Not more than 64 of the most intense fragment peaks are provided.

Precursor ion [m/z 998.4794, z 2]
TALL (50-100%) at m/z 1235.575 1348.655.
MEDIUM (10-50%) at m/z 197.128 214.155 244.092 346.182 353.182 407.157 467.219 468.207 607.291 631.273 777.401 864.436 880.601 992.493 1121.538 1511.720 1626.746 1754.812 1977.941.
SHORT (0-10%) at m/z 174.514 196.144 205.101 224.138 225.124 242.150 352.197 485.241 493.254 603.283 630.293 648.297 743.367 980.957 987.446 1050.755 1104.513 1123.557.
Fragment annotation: no ion series assigned
What it could be: no confident match
Observed mass: 1994.944 Da

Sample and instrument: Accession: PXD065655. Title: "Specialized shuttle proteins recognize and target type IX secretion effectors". The biological material was derived from Flavobacterium johnsoniae. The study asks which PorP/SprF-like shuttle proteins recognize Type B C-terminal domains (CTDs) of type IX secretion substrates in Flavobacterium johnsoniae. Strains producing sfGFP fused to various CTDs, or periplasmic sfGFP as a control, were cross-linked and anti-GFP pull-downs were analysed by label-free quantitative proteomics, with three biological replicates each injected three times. Conditions of this sample: strain: CJ1827 (streptomycin-resistant derivative of ATCC 17061); material: cell lysate; medium: Casitone Yeast Extract (CYE); extract: anti-GFP co-immunoprecipitation after DSSO cross-linking. For digestion, trypsin was used. Acquired on Q Exactive Plus. Peaks come from MaxQuant's processed lists, in which most multiply charged fragments are given as 1+.